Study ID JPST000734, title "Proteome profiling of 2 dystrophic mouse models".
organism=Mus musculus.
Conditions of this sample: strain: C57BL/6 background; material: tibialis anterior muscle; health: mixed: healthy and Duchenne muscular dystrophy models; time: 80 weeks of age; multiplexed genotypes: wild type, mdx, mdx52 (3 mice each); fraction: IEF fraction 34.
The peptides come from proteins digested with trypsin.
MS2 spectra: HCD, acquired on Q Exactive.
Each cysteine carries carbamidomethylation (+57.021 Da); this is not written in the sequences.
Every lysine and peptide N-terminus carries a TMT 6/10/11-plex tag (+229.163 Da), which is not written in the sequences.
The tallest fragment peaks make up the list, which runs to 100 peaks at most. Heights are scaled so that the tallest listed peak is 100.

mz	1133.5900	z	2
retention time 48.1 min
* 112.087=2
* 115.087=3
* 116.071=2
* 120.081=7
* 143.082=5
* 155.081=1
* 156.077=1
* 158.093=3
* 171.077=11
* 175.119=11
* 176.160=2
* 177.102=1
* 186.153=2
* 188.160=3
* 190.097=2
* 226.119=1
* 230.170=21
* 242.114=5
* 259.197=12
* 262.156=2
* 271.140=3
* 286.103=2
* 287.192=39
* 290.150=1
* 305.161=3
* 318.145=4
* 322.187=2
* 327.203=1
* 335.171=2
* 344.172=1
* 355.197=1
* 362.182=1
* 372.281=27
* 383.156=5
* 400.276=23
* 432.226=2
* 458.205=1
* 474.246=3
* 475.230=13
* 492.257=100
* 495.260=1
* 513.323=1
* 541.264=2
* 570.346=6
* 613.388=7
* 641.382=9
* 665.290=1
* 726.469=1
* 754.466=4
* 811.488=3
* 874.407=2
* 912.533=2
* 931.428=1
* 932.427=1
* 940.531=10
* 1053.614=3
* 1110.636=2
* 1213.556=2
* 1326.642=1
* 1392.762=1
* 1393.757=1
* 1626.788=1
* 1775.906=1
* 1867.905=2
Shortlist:
1. GLP(ox)GALGEIGPQGPP(ox)GDP(ox)GFR - 70%
2. none of these - 30%
Neutral mass: 2265.165 Da
What each peak is:
175.119  y1
322.187  y2
492.257  y4
874.407  y8
931.428  y9
1213.556  y12
1326.642  y13
287.192  b1
400.276  b2
513.323  b3
570.346  b4
641.382  b5
754.466  b6
811.488  b7
940.531  b8
1053.614  b9
1110.636  b10
1392.762  b13
158.093  y1-NH3
305.161  y2-NH3
362.182  y3-NH3
474.246  y4-H2O
475.230  y4-NH3
259.197  a1
372.281  a2
613.388  a5
726.469  a6
912.533  a8
143.082  int P(ox)G-CO
155.081  int GP
171.077  int P(ox)G
226.119  int PQ
242.114  int P(ox)GA
286.103  int P(ox)GD
318.145  int P(ox)GF
355.197  int LP(ox)GA
383.156  int PP(ox)GD
541.264  int P(ox)GALGE
112.087  imm R-NH3
120.081  imm F
230.170  intact tag
932.427  y9 isotope
1393.757  b13 isotope